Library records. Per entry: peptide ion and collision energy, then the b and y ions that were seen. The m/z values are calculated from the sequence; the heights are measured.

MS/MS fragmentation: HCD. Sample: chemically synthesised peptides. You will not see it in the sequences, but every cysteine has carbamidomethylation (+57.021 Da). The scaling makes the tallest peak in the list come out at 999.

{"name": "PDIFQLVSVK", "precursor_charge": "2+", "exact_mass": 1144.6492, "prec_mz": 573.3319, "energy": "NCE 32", "masses": [213.0870, 820.4927, 326.1711, 333.2133, 1048.6038, 933.5768, 673.4243, 147.1128, 432.2816, 545.3657, 714.3821, 246.1812, 601.2980, 473.2395, 813.4505, 900.4825], "heights": [999, 410, 290, 280, 250, 210, 170, 160, 140, 140, 80, 70, 70, 50, 20, 10], "assignment": ["b2", "y7", "b3", "y3", "y9", "y8", "y6", "y1", "y4", "y5", "b6", "y2", "b5", "b4", "b7", "b8"]}

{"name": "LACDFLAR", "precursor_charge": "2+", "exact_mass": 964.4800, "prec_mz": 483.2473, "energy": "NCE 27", "masses": [781.3661, 852.4033, 391.1867, 621.3355, 185.1284, 506.3085, 246.1561, 359.2401, 345.1591, 426.7053, 175.1190, 460.1860, 607.2545], "heights": [999, 470, 400, 390, 300, 220, 90, 90, 70, 70, 50, 20, 20], "assignment": ["y6", "y7", "y6^2", "y5", "b2", "y4", "y2", "y3", "b3", "y7^2", "y1", "b4", "b5"]}

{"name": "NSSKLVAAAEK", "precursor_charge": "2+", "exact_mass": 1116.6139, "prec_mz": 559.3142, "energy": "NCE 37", "masses": [701.4192, 588.3351, 489.2667, 147.1128, 202.0822, 347.1925, 276.1554, 829.5142, 418.2296, 502.2928, 916.5462, 530.2933, 771.4359, 700.3988, 629.3617, 458.7767, 415.2607, 1003.5782, 842.4730, 289.1143, 417.2092], "heights": [999, 859, 779, 739, 500, 340, 330, 310, 300, 290, 240, 220, 190, 170, 150, 130, 110, 90, 70, 50, 40], "assignment": ["y7", "y6", "y5", "y1", "b2", "y3", "y2", "y8", "y4", "y10^2", "y9", "b5", "b8", "b7", "b6", "y9^2", "y8^2", "y10", "b9", "b3", "b4"]}

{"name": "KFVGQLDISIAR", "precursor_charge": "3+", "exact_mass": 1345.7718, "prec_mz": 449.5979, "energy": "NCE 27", "masses": [446.2722, 788.4301, 559.3562, 674.3832, 560.3191, 359.2401, 246.1561, 375.2391, 673.4032, 175.1190, 787.4672, 280.1818, 432.2605, 276.1707, 901.5142, 223.6397, 280.6632, 394.7187, 494.7767], "heights": [999, 420, 410, 330, 310, 240, 140, 120, 80, 60, 50, 40, 40, 30, 30, 20, 20, 20, 10], "assignment": ["y4", "b7", "y5", "y6", "b5", "y3", "y2", "b3", "b6", "y1", "y7", "y5^2", "b4", "b2", "b8", "y4^2", "b5^2", "b7^2", "b9^2"]}

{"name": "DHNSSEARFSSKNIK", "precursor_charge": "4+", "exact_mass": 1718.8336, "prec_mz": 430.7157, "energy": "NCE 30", "masses": [253.0931, 350.8733, 590.3276, 525.8063, 633.8437, 374.2398, 147.1128, 367.1360, 454.1681, 677.3597, 451.9089, 566.2443, 673.8078, 260.1969, 525.2500, 609.7603, 489.9232, 541.2001, 670.2427, 422.8982, 449.1941, 487.5553, 502.3347, 522.7283, 589.3668, 730.8293, 251.6710, 295.1870, 535.6095, 676.3988, 271.1037, 393.8875], "heights": [999, 812, 728, 603, 375, 354, 312, 270, 270, 229, 146, 146, 146, 125, 125, 125, 104, 104, 104, 83, 83, 83, 83, 83, 62, 62, 42, 42, 42, 42, 21, 21], "assignment": ["b2", "y9^3", "y10^2", "y9^2", "y11^2", "y3", "y1", "b3", "b4", "y12^2", "y12^3", "b10^2", "b12^2", "y2", "b14^3", "b11^2", "y13^3", "b5", "b6", "y11^3", "b8^2", "b13^3", "y4", "b9^2", "y5", "b13^2", "y4^2", "y5^2", "y14^3", "y6", "b5^2", "y10^3"]}

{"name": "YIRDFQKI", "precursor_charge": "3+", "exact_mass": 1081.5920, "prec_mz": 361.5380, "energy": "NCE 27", "masses": [460.2716, 403.7296, 132.1019, 260.1969, 548.2827, 823.4097, 806.4519, 650.3508, 695.3511, 274.6450], "heights": [999, 889, 410, 360, 240, 100, 90, 70, 70, 60], "assignment": ["y7^2", "y6^2", "y1", "y2", "b4", "b6", "y6", "y5", "b5", "b4^2"]}

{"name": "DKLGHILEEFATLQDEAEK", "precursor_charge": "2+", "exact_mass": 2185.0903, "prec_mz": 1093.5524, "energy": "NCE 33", "masses": [664.3777, 551.2936, 591.2620, 719.3206, 476.2351, 1522.7272, 347.1925, 777.4617, 906.5043, 933.4524, 1004.4895, 832.4047, 1409.6431, 1151.5579, 1280.6005, 276.1554, 147.1128, 1035.5470, 1253.6525, 886.9387, 1036.0389, 1182.6154, 915.4494, 1354.7002, 1467.7842, 244.1292, 414.2347, 955.9783, 971.9915, 357.2133, 1635.8112, 1020.4996, 1595.8428, 677.8537, 920.4598, 1710.8698], "heights": [999, 683, 500, 447, 421, 421, 368, 368, 368, 342, 342, 289, 289, 263, 263, 237, 210, 210, 210, 184, 184, 184, 158, 158, 131, 105, 105, 105, 105, 79, 79, 53, 53, 26, 26, 26], "assignment": ["b6", "b5", "y5", "y6", "y4", "y13", "y3", "b7", "b8", "y8", "y9", "y7", "y12", "y10", "y11", "y2", "y1", "b9", "b11", "y15^2", "y18^2", "b10", "y16^2", "b12", "b13", "b2", "b4", "b17^2", "y17^2", "b3", "y14", "b18^2", "b14", "b12^2", "b16^2", "b15"]}

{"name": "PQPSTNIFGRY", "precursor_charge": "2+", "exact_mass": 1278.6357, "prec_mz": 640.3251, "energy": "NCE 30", "masses": [1054.5316, 226.1186, 527.7695, 542.2722, 957.4789, 870.4468, 395.2037, 655.3562, 769.3992, 1182.5902], "heights": [999, 490, 140, 50, 40, 30, 20, 20, 20, 10], "assignment": ["y9", "b2", "y9^2", "y4", "y8", "y7", "y3", "y5", "y6", "y10"]}